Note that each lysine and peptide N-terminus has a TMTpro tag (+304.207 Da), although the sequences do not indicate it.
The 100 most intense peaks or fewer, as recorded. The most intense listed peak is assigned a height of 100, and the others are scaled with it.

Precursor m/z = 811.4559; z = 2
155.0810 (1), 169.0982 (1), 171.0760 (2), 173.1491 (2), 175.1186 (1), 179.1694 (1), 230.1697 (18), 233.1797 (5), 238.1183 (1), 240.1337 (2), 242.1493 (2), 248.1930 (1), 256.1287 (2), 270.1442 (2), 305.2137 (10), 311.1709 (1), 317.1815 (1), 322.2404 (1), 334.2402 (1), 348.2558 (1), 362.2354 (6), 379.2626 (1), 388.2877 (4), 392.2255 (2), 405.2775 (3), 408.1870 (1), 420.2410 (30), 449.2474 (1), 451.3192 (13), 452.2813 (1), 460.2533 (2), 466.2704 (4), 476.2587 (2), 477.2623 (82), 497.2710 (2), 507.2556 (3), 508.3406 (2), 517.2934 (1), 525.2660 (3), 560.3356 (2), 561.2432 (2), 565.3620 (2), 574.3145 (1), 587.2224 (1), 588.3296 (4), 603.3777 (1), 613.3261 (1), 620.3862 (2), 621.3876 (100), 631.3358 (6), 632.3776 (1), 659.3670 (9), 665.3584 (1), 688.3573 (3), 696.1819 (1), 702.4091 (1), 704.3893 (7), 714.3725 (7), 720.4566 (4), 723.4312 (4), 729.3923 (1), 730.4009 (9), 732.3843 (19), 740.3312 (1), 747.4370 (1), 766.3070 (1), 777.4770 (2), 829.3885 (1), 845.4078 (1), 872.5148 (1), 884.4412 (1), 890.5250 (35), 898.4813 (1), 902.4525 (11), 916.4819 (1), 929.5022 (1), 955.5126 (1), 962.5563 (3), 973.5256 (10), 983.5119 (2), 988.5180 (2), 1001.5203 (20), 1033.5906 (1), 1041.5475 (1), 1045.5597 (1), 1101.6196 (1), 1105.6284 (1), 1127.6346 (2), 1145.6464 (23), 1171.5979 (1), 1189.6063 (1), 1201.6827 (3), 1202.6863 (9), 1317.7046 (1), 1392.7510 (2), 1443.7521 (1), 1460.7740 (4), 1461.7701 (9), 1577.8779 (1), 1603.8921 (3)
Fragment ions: 451.3192 y1, 508.3406 y2, 621.3876 y3, 720.4566 y4, 777.4770 y5, 890.5250 y6, 1145.6464 y9, 362.2354 b1, 477.2623 b2, 574.3145 b3, 631.3358 b4, 732.3843 b5, 902.4525 b7, 1001.5203 b8, 1171.5979 b10, 603.3777 y3-H2O, 1127.6346 y9-H2O, 613.3261 b4-H2O, 714.3725 b5-H2O, 884.4412 b7-H2O, 983.5119 b8-H2O, 334.2402 a1, 704.3893 a5, 973.5256 a8, 155.0810 internal-PG, 171.0760 internal-P[Oxidation]G, 238.1183 internal-PGT-H2O, 256.1287 internal-PGT, 270.1442 internal-P[Oxidation]GV, 525.2660 internal-PGTP[Oxidation]GV, 305.2137 whole tag
Peptide call: GDPGTP[Oxidation]GVP[Oxidation]GK (90%)
Modified residues: oxidation on P6 and oxidation on P9 | Chemical formula: C58[13C]14H118N14[15N]4O23 | Precursor mass error: +0.3 ppm | Backbone bonds with an ion: 10 of 10 | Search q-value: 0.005 | Organism: Mus musculus | Order not fixed by the main ion series: none

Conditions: The sample was obtained from Mus musculus. Conditions of this sample: strain: C57BL/6J; genotype: wild type; mixed in run: ages 6, 15, 24 and 30 months. The protease used was trypsin. Mass spectrometer used: Orbitrap Fusion Lumos.